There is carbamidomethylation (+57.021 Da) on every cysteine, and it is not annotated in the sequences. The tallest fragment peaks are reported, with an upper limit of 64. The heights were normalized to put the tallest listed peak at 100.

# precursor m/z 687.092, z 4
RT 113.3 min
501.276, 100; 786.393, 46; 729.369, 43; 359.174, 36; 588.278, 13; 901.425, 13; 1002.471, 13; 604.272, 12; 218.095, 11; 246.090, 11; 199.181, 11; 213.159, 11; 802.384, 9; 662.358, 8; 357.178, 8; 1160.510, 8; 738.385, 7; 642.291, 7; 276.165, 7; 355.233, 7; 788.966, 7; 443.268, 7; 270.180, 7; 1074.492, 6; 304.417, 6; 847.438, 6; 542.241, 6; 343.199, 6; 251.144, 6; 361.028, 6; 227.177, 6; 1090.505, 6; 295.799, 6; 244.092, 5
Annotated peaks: 276.17 y2 +TR; 501.28 y4 +PQ; 251.14 y4++; 729.37 y6 +PM; 786.39 y7 +G; 901.43 y8 +D; 1002.47 y9 +T; 246.09 b2 +NM; 359.17 b3 +I; 588.28 b6 +TGA; 642.29 b7-NH3; 218.10 a2; 199.18 internal-IL-CO; 213.16 internal-LV; 227.18 internal-IL; 244.09 internal-DGA; 270.18 internal-VVA; 343.20 internal-ITGA; 355.23 internal-GAIL; 357.18 internal-DGAI
Rank 1: NMITGAAQM(+15.99)DGAILVVAATDGPMPQTR (0.90)
Formula: C114H193N33O39S3
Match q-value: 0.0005
From protein: Elongation factor Tu (tufA, P0A6N3)
Residues: 91-117
Species: Escherichia coli
Stretches of unproven order: N1-M2, T4-A6, A7-A18, P22-M23, P24-Q25, T26-R27

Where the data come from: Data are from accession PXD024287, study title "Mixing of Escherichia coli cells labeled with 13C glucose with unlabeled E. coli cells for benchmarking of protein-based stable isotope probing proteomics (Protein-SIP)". Organism: Escherichia coli. The sample: strain: K-12; material: cell pellet; medium: M9 minimal medium with glucose. The peptides come from proteins digested with trypsin. Instrument used: Q Exactive Plus. Fragmentation used: HCD.